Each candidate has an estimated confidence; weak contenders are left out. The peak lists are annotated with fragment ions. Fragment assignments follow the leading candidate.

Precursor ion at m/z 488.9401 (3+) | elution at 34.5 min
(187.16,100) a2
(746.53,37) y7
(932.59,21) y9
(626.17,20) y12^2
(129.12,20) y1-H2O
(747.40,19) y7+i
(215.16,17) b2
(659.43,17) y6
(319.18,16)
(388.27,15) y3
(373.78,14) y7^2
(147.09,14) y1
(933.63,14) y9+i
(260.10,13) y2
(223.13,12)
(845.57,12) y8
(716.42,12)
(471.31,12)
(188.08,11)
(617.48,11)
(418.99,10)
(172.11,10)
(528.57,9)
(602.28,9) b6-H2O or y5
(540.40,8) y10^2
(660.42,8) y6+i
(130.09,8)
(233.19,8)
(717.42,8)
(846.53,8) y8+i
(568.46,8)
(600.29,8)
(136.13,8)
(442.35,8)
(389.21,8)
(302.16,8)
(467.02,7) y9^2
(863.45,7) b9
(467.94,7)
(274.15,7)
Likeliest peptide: TLNGFSVSGDVKIK
Posterior probability: 99%
Molecular formula: C65H109N17O21; Monoisotopic mass: 1463.7984 Da; Mass error: +0.1 ppm; Bonds covered: 10 of 13; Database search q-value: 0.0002; Protein match: SLH domain-containing protein (Ccel_3398, B8I1Q1); Organism: Ruminiclostridium cellulolyticum; Observed mass: 1463.798 Da; Stretches of unproven order: T1-L2, N3-G4, D10-V11

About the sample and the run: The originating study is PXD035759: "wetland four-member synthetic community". Conditions of this sample: organism: Ruminiclostridium cellulolyticum + Desulfovibrio vulgaris + Methanospirillum hungatei + Methanosaeta concilii; strain: H10 + Hildenborough + JF-1 + GP6; material: cells (quad-culture cell pellet); medium: modified VM medium with 10 g/L cellulose. Peptides were generated by digestion with trypsin. The instrument in this experiment was LTQ Orbitrap Elite; ions were fragmented by HCD. MS2 resolution: low (0.5 m/z tolerance).